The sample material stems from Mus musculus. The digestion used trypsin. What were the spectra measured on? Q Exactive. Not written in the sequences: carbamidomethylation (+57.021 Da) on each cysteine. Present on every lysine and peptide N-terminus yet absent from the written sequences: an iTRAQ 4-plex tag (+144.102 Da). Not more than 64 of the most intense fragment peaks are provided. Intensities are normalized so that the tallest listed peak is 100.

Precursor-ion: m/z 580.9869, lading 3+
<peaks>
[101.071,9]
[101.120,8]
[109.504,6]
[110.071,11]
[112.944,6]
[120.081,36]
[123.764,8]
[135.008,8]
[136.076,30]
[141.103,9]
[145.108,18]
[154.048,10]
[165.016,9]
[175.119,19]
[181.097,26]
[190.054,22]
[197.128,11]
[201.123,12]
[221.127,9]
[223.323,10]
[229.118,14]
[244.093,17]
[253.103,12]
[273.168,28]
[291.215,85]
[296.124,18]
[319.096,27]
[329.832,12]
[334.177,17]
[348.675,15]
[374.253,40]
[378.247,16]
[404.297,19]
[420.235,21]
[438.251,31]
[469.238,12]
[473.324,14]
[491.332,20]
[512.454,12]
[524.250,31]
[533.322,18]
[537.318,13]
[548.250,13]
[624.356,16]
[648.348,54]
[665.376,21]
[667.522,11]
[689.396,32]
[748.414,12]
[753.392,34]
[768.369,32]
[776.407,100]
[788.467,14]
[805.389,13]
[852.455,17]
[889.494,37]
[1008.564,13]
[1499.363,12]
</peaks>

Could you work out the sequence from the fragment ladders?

The neutral mass of the precursor (m/z 580.9869, 3+) is 1739.939 Da.

y ions read from the C-terminal end; the starting point is water plus a proton (19.018):
y1 291.215: +272.197 = K(+144.10)
y2 438.251: +147.036 = M(+15.99)
y3 537.318: +99.067 = V
y4 624.356: +87.038 = S
y5 753.392: +129.036 = E
y6 852.455: +99.063 = V
Subtracting the last y ion from MH+: 888.49 = an unresolved gap

b ions, from the N-terminus, starting at a proton (1.007):
b1 273.168: +272.161 = Q with the terminal +144.10
b2 420.235: +147.067 = F
b3 533.322: +113.087 = L/I
b4 648.348: +115.026 = D
b5 776.407: +128.059 = Q
b6 889.494: +113.087 = L/I

The matching peptide is QFIDQLVESVM[Oxidation]K; 1739.937 Da is its calculated mass. These steps cannot tell L from I.

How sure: very high
Peak identities:
  291.215 y1
  438.251 y2
  537.318 y3
  624.356 y4
  753.392 y5
  852.455 y6
  273.168 b1
  420.235 b2
  533.322 b3
  648.348 b4
  776.407 b5
  889.494 b6
  374.253 y2-CH4SO
  473.324 y3-CH4SO
  689.396 y5-CH4SO
  788.467 y6-CH4SO
  748.414 a5
  201.123 internal ID-CO
  229.118 internal ID
  244.093 internal DQ
  101.071 imm(Q)
  120.081 imm(F)
  145.108 whole tag